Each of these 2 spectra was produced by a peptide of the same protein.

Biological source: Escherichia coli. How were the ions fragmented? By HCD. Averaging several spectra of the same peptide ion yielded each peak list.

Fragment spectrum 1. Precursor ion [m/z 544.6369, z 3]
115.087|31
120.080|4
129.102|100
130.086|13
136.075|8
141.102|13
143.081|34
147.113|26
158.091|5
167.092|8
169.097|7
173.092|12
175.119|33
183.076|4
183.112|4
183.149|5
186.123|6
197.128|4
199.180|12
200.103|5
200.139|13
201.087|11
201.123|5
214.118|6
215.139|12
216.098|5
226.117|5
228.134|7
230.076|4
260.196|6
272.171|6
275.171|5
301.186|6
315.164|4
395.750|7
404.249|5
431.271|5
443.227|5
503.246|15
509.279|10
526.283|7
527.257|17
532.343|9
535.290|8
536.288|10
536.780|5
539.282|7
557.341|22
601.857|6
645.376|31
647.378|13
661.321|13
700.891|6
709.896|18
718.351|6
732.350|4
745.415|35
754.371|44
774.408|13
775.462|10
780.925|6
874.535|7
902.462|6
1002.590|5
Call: AAAESSIQVKN(+0.98)KGSIK
Certainty: 99%
Fragment ions: 129.102: y1-H2O, 745.415: y14++, 143.081: b2, 115.087: a2, 645.376: y12++, 147.113: y1, 709.896: y13++, 647.378: y6, 130.086: y1-NH3, 775.462: y7, 532.343: y5, 874.535: y8, 214.118: b3, 700.891: y13-H2O++, 186.123: a3, 601.857: y11++, 780.925: y15++, 260.196: y2, 1002.590: y9, 404.249: y4

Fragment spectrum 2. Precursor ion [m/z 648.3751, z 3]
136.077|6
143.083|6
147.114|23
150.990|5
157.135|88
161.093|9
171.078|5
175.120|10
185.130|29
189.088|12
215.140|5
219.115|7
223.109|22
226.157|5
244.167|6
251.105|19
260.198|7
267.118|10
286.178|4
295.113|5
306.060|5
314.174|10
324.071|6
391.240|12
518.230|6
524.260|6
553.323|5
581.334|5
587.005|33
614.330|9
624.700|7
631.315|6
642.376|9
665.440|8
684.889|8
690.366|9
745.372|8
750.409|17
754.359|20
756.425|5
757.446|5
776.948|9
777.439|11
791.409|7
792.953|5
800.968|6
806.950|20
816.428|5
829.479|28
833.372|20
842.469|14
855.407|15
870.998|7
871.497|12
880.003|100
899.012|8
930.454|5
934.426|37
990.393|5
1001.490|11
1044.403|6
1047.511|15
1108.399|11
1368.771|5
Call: AITGSNKRPLKSLADMIK
Certainty: 99%
Fragment ions: 880.003: y16++, 157.135: a2, 587.005: y16+++, 185.130: b2, 829.479: y15++, 147.114: y1, 842.469: b16++, 391.240: y3, 871.497: y16-NH3++, 777.439: b15++ isotope, 642.376: p-H2O+++, 776.948: b15++, 899.012: b17++, 260.198: y2, 870.998: y16-H2O++, 624.700: y17+++, 800.968: y14++, 553.323: y15+++, 757.446: y13++, 215.140: internal IT, 286.178: b3

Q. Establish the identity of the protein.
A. DNA-directed RNA polymerase subunit beta' (rpoC, P0A8T7).

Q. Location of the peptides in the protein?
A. AITGSNKRPLKSLADMIK (315-332), AAAESSIQVKNKGSIK (944-959).

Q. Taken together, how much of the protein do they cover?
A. The coverage comes to 34 of 1407 residues, or 2%.